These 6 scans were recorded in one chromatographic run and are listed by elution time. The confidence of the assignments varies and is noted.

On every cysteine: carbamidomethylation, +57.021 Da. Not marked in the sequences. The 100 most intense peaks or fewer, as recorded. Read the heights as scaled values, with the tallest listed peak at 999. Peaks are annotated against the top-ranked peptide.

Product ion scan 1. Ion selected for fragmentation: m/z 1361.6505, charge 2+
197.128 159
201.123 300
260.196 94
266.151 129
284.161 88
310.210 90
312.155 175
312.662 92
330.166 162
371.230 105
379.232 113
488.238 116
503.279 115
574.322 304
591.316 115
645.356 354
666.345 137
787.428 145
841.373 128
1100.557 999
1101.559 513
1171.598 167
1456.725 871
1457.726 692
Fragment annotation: y2 260.196; y4 503.279; y5 574.322; y6 645.356; y8 787.428; y11 1100.557; y12 1171.598; y15 1456.725; b3 330.166; y3-H2O 371.230; b3-H2O 312.155; b7-H3PO4 666.345; a2 201.123; internal PV 197.128; internal PVL 310.210; y11 iso1 1101.559; y15 iso1 1457.726
Proposed peptides:
#1 DITAS(ph)PVLSETAPTSAPSEAAAANEIK as its M+1 isotope - 0.40
#2 DITASPVLS(ph)ETAPTSAPSEAAAANEIK as its M+1 isotope - 0.25
#3 DITASPVLSET(ph)APTSAPSEAAAANEIK as its M+1 isotope - 0.25
The fragments leave the site open.

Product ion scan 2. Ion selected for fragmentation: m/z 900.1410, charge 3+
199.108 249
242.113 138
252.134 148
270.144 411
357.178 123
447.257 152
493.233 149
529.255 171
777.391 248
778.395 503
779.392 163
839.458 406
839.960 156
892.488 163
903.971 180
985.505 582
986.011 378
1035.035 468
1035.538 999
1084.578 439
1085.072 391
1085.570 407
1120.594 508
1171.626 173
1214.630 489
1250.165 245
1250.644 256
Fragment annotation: y15++ 839.458; y16++ 903.971; y17++ 985.505; y18++ 1035.035; y19++ 1084.578; b2 199.108; b3 270.144; b4 357.178; b6 529.255; b3-H2O 252.134; y15++ iso1 839.960; y17++ iso1 986.011; y18++ iso1 1035.538; y19++ iso1 1085.072; y19++ iso2 1085.570
Proposed peptides:
#1 TPASTAVVYEGTKLTYRELNAAANR as its M+2 isotope - 0.90

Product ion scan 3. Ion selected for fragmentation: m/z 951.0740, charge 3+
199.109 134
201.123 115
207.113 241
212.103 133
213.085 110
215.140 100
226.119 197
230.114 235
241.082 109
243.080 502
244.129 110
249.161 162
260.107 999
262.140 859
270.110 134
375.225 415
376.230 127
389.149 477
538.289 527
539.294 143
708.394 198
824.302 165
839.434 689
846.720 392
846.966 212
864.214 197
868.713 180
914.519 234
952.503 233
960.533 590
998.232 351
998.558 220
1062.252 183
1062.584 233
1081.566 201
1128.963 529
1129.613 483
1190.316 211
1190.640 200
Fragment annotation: y2 262.140; y3 375.225; y4 538.289; y6 708.394; y7 839.434; y9 1081.566; b2 260.107; b3 389.149; y2-H2O 244.129; b2-NH3 243.080; y3 iso1 376.230; y4 iso1 539.294
Proposed peptides:
#1 MQEASNGKDTM(ox)T(ph)GHWEIMGLYIDK - 0.35
#2 MQEASNGKDT(ph)M(ox)TGHWEIMGLYIDK - 0.30
#3 MQEAS(ph)NGKDTM(ox)TGHWEIMGLYIDK - 0.25
The fragments leave the site open.

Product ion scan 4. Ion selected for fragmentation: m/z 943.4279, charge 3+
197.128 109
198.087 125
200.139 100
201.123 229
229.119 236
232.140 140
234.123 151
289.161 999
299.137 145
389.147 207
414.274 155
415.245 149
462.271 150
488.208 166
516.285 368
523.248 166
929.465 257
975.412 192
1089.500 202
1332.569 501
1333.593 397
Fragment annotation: y2 232.140; y3 289.161; y5 516.285; b2 229.119; b3 389.147; b4 488.208; b9 975.412; y9-CH4SO 929.465; y13-CH4SO 1332.569; a2 201.123
Proposed peptides:
#1 VECVEETGAEVLIGADCGCLM(ox)NIGGR as its M+3 isotope - 0.90

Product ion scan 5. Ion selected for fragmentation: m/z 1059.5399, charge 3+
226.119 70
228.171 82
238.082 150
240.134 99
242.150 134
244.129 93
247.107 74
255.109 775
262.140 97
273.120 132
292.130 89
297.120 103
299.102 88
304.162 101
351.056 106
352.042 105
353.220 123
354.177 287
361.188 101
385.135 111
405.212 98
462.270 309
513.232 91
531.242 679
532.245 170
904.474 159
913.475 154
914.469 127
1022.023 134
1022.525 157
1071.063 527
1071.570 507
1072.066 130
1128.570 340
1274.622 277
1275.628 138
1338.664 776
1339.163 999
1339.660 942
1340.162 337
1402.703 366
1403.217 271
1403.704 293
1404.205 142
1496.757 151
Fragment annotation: y10 904.474; y21++ 1071.063; y22++ 1128.570; y26++ 1338.664; y27++ 1402.703; b3 273.120; b3-H2O 255.109; b4-H2O 354.177; internal GVS-H2O 226.119; internal VK 228.171; internal GVS 244.129; internal GSF 292.130; y21++ iso1 1071.570; y21++ iso2 1072.066; y26++ iso1 1339.163; y26++ iso2 1339.660; y26++ iso3 1340.162; y27++ iso1 1403.217
Proposed peptides:
#1 NASVKGSFEDVSFYVRSGEIVGVSGLMGAGR as its M+1 isotope - 0.60

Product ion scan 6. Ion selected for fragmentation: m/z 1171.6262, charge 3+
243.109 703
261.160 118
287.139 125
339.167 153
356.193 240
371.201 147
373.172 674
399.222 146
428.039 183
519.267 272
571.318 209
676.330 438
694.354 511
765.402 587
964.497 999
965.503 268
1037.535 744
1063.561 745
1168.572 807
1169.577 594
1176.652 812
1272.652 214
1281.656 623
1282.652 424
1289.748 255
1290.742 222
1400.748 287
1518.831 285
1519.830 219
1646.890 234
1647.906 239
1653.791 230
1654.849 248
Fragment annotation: y3 371.201; y5 571.318; y7 765.402; y9 964.497; y10 1063.561; y11 1176.652; y12 1289.748; y14 1518.831; y15 1646.890; b6 694.354; b9 1037.535; b9++ 519.267; b10 1168.572; b11 1281.656; b15 1653.791; y13-NH3 1400.748; b6-H2O 676.330; b6-NH3++ 339.167; internal VAQG 356.193; internal TGVD 373.172; y9 iso1 965.503; b10 iso1 1169.577; b11 iso1 1282.652; y12 iso1 1290.742; y14 iso1 1519.830; y15 iso1 1647.906
Proposed peptides:
#1 VQVEHTITEMITGVDIVQTQILVAQGHSLHSK as its M+1 isotope - 0.90

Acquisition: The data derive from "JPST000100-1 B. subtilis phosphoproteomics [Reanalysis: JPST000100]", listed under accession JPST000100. In terms of species, the sample is from Bacillus subtilis. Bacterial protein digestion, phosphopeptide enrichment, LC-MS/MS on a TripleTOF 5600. Sample conditions: extract: phosphopeptide enrichment. Digestion enzyme: trypsin. Mass spectrometer used: TripleTOF 5600.